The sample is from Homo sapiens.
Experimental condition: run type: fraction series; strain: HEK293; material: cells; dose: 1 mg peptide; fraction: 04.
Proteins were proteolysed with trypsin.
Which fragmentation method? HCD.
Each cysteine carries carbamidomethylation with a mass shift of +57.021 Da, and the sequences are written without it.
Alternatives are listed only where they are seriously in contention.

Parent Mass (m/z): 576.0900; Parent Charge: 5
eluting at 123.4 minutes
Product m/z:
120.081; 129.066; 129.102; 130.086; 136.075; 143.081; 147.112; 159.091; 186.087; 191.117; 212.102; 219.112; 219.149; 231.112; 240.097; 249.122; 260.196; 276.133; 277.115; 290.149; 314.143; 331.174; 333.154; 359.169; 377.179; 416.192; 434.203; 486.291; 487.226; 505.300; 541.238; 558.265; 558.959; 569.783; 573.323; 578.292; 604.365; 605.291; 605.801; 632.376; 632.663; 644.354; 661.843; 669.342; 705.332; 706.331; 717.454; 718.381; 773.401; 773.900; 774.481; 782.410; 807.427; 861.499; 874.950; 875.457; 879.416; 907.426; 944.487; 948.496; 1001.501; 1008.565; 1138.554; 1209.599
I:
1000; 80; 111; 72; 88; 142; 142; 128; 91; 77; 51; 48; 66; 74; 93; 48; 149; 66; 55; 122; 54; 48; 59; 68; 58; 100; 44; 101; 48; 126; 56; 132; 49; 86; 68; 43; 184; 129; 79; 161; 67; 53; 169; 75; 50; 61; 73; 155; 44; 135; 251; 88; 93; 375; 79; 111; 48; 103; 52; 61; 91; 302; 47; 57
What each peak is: 120.08 (imm. F), 129.07 (b_2), 129.10 (y_1-H2O), 130.09 (y_1-NH3), 136.08 (imm. Y), 147.11 (y_1), 186.09 (internal-GQ), 191.12 (internal-AF-CO), 212.10 (b_3-H2O), 219.11 (internal-AF), 231.11 (internal-TF-H2O), 249.12 (internal-TF), 260.20 (y_2), 276.13 (internal-FQ), 277.12 (internal-FE), 314.14 (internal-GQQ), 333.15 (internal-QFG), 359.17 (b_4-H2O), 377.18 (b_4), 434.20 (internal-GTFQ), 486.29 (y_4), 487.23 (b_5-H2O), 558.27 (b_6-H2O), 569.78 (y_10++), 573.32 (y_5), 632.66 (y_17+++), 644.35 (y_6), 661.84 (y_12++), 705.33 (b_7-H2O), 706.33 (b_7-H2O isotope), 718.38 (y_13++), 773.40 (y_14-H2O++), 773.90 (y_14-NH3++), 782.41 (y_14++), 807.43 (y_7), 874.95 (y_16++), 875.46 (y_16++ isotope), 944.49 (y_8), 948.50 (y_17++), 1001.50 (y_9), 1138.55 (y_10), 1209.60 (y_11)
Interpretation: AGTFQAFEQFGQQLLAHGHYASPEIK at M+1, probability 0.90
Modified residues: none | Molecular formula: C132H191N35O38 | Bond coverage: 17 of 25 | Precursor neutral mass: 2875.414 Da (M+1 peak)